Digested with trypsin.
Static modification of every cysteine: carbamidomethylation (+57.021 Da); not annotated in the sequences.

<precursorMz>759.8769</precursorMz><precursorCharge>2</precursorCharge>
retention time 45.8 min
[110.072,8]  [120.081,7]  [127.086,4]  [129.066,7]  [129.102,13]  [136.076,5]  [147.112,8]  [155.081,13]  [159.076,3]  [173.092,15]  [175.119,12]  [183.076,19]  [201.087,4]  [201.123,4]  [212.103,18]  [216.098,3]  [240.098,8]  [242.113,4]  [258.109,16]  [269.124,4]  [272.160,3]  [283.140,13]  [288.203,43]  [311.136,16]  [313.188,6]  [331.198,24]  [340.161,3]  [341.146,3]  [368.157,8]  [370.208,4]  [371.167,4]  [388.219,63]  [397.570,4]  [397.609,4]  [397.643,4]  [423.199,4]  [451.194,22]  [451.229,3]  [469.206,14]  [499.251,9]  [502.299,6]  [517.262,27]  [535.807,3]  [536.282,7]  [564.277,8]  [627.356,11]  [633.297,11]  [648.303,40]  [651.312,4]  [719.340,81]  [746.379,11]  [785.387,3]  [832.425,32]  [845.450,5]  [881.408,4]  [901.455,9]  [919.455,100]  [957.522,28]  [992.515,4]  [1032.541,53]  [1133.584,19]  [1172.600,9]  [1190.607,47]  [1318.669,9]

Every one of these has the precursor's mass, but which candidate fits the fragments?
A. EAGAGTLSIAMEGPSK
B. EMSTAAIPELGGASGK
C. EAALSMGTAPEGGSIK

A, that is, EAGAGTLSIAMEGPSK.

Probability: 99%
Fragment ions: 147.112 -> y1, 331.198 -> y3, 388.219 -> y4, 517.262 -> y5, 648.303 -> y6, 719.340 -> y7, 832.425 -> y8, 919.455 -> y9, 1032.541 -> y10, 1133.584 -> y11, 1190.607 -> y12, 1318.669 -> y14, 201.087 -> b2, 258.109 -> b3, 129.102 -> y1-H2O, 313.188 -> y3-H2O, 370.208 -> y4-H2O, 499.251 -> y5-H2O, 451.229 -> y9-H2O^2, 1172.600 -> y12-H2O, 183.076 -> b2-H2O, 240.098 -> b3-H2O, 311.136 -> b4-H2O, 368.157 -> b5-H2O, 469.206 -> b6-H2O, 173.092 -> a2, 127.086 -> GP-CO internal, 129.066 -> AG internal, 155.081 -> GP internal, 159.076 -> GT internal, 201.123 -> LS internal, 242.113 -> GPS internal, 272.160 -> GTL internal